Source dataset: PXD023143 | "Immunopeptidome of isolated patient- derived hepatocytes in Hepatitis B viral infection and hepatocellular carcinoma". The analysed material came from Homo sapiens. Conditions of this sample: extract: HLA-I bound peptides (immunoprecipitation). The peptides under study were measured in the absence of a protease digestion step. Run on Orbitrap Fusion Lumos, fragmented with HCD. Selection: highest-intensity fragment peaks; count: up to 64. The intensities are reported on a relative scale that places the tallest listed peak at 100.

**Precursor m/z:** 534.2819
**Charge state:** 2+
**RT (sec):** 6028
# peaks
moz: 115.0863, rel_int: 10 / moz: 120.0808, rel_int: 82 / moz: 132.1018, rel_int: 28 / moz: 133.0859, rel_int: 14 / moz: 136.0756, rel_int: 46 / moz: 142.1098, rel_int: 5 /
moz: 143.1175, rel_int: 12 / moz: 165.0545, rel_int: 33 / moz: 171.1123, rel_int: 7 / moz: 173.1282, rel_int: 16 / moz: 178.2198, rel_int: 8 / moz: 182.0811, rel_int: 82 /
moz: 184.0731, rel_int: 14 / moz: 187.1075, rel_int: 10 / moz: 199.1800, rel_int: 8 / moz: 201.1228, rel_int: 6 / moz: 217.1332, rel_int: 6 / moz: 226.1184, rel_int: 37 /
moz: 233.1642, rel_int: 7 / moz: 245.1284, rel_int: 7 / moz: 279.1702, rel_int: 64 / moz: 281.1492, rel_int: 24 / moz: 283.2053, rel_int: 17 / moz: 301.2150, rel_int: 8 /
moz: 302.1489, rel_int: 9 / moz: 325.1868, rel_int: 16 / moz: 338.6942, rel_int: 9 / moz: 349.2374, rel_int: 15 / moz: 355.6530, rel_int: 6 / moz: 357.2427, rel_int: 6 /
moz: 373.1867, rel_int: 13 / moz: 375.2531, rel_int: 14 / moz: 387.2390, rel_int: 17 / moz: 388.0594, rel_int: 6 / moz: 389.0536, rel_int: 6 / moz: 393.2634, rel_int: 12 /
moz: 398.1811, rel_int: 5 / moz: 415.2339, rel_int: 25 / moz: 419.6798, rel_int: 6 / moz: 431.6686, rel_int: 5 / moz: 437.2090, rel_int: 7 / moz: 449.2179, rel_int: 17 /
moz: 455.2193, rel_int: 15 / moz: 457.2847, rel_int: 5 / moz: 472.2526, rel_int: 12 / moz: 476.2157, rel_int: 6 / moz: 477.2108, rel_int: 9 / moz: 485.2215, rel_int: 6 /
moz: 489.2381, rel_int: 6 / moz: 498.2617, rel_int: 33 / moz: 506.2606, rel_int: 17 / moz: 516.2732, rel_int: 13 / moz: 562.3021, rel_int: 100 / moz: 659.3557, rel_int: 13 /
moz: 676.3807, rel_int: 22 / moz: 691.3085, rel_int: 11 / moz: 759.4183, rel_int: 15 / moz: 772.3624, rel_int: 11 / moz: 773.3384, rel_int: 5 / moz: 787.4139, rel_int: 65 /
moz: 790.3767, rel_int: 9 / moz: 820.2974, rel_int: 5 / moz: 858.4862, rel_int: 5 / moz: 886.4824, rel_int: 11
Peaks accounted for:
mz,ion
182.0811,y1
281.1492,y2
506.2606,y4
245.1284,b2
449.2179,b4
562.3021,b5
659.3557,b6
787.4139,b7
886.4824,b8
489.2381,y4-NH3
217.1332,a2
759.4183,a7
858.4862,a8
143.1175,internal GI-CO
171.1123,internal GI
226.1184,internal PQ
302.1489,internal PFG
325.1868,internal PQV
415.2339,internal PFGI
120.0808,immonium F
136.0756,immonium Y
Best match: FPFGIPQVY
Assignment confidence: 99%
PTMs: none; Chemical formula: C55H74N10O12; Monoisotopic mass: 1066.5488 Da; Matched intensity: 53%; Organism: Homo sapiens